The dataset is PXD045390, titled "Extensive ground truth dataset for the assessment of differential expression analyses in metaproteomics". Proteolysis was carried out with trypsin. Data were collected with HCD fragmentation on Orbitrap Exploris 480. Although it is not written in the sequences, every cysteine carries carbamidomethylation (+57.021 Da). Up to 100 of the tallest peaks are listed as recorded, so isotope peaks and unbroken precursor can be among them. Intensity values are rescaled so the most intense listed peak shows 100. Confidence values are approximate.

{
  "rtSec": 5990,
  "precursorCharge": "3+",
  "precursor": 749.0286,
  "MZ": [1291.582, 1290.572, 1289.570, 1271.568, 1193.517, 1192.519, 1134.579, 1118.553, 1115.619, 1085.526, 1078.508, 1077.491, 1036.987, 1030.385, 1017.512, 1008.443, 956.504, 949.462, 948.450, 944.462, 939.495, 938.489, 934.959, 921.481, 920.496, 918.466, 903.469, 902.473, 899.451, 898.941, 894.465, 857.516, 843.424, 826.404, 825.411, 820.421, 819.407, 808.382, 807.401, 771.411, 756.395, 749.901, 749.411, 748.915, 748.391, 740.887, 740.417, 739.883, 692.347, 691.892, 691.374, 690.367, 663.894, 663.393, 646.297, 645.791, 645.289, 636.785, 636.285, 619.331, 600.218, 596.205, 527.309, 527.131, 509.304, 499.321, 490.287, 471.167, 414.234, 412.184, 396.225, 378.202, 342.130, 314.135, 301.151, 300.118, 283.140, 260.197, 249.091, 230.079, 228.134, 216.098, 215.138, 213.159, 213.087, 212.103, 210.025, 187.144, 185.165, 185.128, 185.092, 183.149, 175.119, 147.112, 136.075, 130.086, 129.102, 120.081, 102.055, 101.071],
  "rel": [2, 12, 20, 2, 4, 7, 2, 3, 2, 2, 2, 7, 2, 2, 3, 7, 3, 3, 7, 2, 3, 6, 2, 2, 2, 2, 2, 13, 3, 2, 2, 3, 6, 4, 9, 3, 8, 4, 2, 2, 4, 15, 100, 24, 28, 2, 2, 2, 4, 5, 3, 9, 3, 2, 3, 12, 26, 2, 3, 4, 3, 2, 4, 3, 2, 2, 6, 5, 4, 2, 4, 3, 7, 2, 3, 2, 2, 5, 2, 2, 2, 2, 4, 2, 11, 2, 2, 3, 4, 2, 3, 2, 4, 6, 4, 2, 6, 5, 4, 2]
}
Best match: AGATLLNDSIPDEEEAETELK (almost certain, 99%)
Formula: C94H153N23O40
Monoisotopic mass: 2244.0645 Da
Intensity explained: 45%
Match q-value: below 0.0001
Observed mass: 2244.064 Da
Residues the ladder does not order: A1-T4, L6-D8, T18-E19
Matched peaks: 147.112 (y1); 260.197 (y2); 490.287 (y4); 619.331 (y5); 690.367 (y6); 819.407 (y7); 948.450 (y8); 1077.491 (y9); 1192.519 (y10); 1289.570 (y11); 645.289 (y11++); 301.151 (b4); 414.234 (b5); 756.395 (b8); 843.424 (b9); 956.504 (b10); 129.102 (y1-H2O); 130.086 (y1-NH3); 1271.568 (y11-H2O); 636.285 (y11-H2O++); 1078.508 (y20-H2O++); 283.140 (b4-H2O); 396.225 (b5-H2O); 509.304 (b6-H2O); 825.411 (b9-H2O); 826.404 (b9-NH3); 938.489 (b10-H2O); 101.071 (a2); 185.092 (internal-PD-CO); 187.144 (internal-TL-CO); 213.087 (internal-PD); 215.138 (internal-TL); 228.134 (internal-LN); 342.130 (internal-PDE); 600.218 (internal-PDEEE); 102.055 (imm. E); 636.785 (y11-H2O++ isotope); 645.791 (y11++ isotope); 646.297 (y11++ 2nd isotope); 691.374 (y6 isotope); 939.495 (b10-H2O isotope); 949.462 (y8 isotope); 1193.517 (y10 isotope); 1290.572 (y11 isotope); 1291.582 (y11 2nd isotope)